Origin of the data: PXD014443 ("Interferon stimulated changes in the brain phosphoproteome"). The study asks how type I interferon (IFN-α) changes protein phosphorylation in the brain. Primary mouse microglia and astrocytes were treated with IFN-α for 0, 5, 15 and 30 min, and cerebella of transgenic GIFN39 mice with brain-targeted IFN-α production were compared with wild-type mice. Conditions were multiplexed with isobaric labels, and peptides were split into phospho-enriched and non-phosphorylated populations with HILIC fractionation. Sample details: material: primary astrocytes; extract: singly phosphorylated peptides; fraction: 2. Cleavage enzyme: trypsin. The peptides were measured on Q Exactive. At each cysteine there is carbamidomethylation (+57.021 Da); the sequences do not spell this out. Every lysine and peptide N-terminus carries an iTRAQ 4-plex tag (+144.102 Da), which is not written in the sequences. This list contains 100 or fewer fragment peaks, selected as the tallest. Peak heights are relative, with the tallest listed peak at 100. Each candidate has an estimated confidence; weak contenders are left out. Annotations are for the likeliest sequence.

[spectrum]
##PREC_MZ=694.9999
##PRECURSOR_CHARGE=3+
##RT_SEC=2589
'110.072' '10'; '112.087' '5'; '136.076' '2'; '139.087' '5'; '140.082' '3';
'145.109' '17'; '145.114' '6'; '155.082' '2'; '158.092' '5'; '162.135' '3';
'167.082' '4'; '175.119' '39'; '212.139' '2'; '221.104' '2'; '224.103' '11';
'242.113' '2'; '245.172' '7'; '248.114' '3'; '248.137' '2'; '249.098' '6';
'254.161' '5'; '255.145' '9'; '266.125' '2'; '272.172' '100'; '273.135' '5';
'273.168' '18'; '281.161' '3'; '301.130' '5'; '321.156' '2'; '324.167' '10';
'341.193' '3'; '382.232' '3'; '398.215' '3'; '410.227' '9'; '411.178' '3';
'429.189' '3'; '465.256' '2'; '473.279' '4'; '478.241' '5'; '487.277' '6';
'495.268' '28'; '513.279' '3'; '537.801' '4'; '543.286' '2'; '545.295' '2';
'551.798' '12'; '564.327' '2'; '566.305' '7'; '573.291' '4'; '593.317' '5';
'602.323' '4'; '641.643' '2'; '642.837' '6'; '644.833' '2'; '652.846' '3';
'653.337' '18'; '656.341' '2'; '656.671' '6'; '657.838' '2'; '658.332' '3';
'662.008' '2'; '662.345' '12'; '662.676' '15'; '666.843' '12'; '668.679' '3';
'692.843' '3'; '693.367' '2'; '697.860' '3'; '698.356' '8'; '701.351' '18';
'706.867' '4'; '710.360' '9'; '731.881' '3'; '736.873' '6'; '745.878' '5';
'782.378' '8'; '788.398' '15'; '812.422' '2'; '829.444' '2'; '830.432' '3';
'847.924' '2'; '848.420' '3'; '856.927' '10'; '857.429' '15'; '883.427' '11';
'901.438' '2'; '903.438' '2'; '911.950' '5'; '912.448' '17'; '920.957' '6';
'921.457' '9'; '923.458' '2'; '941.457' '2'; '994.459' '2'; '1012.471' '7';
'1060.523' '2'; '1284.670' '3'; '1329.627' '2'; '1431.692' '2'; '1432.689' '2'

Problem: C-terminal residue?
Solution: Arginine [R].

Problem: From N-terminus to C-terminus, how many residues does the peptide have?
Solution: It contains 15 residues.

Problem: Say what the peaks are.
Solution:
  175.12 y1 +R
  272.17 y2 +P
  273.17 b1 +Q
  410.23 b2 +H
  573.29 b3 +Y
  701.35 b4 +Q
  487.28 b5^2 +K
  551.80 b6^2 +E
  602.32 b7^2 +T
  666.84 b8^2 +E
  710.36 b9^2 +S
  745.88 b10^2 +A
  158.09 y1-17
  254.16 y2-18
  255.15 y2-17
  341.19 y3-98
  398.22 y4-98
  495.27 y5-98
  248.14 y5-98^2
  566.31 y6-98
  653.34 y7-98
  782.38 y8-98
  883.43 y9-98
  1012.47 y10-98
  1284.67 y11-98
  642.84 y11-98^2
  706.87 y12-98^2
  788.40 y13-98^2
  856.93 y14-98^2
  543.29 b6-17^2
  593.32 b7-18^2
  657.84 b8-18^2
  658.33 b8-17^2
  736.87 b10-18^2
  857.43 b13-98^2
  245.17 a1
  382.23 a2
  545.30 a3
  662.35 precursor-98^3
  155.08 PG internal
  273.14 HY-28 internal
  301.13 HY internal
  429.19 HYQ internal
  564.33 YQK internal
  693.37 YQKE internal
  110.07 imm H
  112.09 imm R-17
  136.08 imm Y
  145.11 intact tag
  662.68 precursor-98^3+i

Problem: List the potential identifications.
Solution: QHYQKETESAPGS(ph)PR, very high

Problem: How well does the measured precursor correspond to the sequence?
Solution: The calculated value is m/z 694.9998, and the resulting error is +0.2 ppm.

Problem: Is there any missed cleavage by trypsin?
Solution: It contains 1, located after K5.